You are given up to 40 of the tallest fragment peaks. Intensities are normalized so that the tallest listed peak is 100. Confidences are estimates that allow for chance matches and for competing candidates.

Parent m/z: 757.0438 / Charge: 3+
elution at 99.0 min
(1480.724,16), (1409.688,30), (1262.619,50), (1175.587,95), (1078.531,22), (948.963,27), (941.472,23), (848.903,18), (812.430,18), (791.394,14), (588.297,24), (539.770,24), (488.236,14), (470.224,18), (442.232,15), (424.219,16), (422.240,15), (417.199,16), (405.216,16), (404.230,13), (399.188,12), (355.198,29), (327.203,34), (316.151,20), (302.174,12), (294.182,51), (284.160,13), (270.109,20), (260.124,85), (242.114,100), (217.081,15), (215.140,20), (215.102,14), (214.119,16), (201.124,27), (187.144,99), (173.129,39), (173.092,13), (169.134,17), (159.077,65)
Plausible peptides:
1. SATISLDTAFSPHENYLQFK (0.99)
Modifications: none | Elemental formula: C103H153N25O33 | Monoisotopic mass: 2268.1063 Da | Share of listed intensity explained: 86% | Observed mass: 2268.110 Da | Residues whose order the peaks leave open: S1-A2, S5-L6, N15-L17, F19-K20
Fragment assignments:
294.18: y2
422.24: y3
812.43: y6
941.47: y7
1078.53: y8
539.77: y8^2
1175.59: y9
588.30: y9^2
1262.62: y10
1409.69: y11
1480.72: y12
791.39: y13^2
848.90: y14^2
948.96: y16^2
159.08: b2
260.12: b3
404.23: y3-18
405.22: y3-17
242.11: b3-18
355.20: b4-18
442.23: b5-18
173.09: int. AT
173.13: int. IS-28
187.14: int. TI-28
201.12: int. IS
215.14: int. TI
217.08: int. DT
284.16: int. TIS-18
302.17: int. TIS
316.15: int. SLD
417.20: int. SLDT

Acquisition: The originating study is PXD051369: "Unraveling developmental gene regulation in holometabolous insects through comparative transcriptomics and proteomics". Organism(s): Bombyx mori. The sample: material: whole animal; time: egg, freshly laid (white); stage: egg. The peptides come from proteins digested with trypsin. Instrument and fragmentation method: Orbitrap Exploris 480, HCD.